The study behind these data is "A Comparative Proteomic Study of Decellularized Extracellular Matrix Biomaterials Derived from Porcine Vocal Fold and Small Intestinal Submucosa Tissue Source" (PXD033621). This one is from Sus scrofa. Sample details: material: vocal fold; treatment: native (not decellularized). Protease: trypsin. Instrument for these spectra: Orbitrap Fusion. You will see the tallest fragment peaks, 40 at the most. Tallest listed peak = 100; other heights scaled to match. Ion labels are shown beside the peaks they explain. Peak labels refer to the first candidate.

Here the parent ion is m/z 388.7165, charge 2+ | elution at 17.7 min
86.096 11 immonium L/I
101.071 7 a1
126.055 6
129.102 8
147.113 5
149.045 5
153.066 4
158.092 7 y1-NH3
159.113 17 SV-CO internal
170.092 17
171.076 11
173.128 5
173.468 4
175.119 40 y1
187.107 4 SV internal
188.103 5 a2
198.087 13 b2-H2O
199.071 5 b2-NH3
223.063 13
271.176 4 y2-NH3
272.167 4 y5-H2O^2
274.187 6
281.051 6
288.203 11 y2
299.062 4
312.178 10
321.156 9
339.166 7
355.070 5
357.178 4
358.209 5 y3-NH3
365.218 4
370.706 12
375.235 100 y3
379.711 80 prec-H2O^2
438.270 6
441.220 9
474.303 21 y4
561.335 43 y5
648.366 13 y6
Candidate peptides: {"QSSVSLR": 0.99}
Modified residues: none
Chemical formula: C31H57N11O12
Mass error: -0.5 ppm
Explained intensity: 71%
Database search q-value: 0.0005
Precursor neutral mass: 775.418 Da
Residues whose order the peaks leave open: none